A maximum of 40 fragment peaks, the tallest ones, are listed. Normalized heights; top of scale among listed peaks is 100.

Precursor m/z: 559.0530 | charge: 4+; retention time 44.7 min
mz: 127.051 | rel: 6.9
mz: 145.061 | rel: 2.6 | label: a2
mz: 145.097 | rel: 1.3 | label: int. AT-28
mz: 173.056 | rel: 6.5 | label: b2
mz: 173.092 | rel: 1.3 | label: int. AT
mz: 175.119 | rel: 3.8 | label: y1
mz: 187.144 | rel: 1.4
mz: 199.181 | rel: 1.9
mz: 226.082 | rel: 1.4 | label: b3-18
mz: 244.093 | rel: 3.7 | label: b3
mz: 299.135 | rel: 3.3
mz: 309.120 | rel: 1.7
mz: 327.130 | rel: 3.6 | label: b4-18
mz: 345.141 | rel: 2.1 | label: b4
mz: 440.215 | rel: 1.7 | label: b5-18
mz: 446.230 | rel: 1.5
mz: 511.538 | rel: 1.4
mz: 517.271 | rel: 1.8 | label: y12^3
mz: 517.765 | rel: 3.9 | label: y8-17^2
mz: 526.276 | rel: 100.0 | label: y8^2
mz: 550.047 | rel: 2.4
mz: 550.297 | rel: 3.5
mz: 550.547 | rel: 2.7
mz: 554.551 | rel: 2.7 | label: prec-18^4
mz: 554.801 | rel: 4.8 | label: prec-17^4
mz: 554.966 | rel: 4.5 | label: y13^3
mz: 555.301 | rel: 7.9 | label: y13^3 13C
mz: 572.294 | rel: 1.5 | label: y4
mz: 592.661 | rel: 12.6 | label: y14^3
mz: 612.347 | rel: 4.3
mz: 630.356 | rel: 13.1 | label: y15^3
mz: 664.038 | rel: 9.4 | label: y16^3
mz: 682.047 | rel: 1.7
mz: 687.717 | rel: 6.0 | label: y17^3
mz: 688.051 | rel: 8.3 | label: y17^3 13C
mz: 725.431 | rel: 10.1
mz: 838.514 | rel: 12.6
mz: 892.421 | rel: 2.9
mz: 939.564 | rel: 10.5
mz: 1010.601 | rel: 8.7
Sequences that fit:
* GN[Deamidated]ATLLLNLRDPPREHPYR [99%]
Modified residues: deamidation on N2 | Chemical formula: C98H157N31O29 | Monoisotopic mass: 2232.1763 Da | Error: +2.9 ppm | Share of listed intensity explained: 73% | Backbone bonds with an ion: 9 of 18 | Source protein: Glycerophosphodiester phosphodiesterase domain-containing protein 5 (GDPD5, Q8WTR4) | Protein positions: 351-369 | Stretches of unproven order: G1-N2, N8-D11, P12-E15, H16-Y18

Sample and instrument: The sample originates from Homo sapiens. The proteins had been digested by trypsin. MS2 fragmentation method: HCD.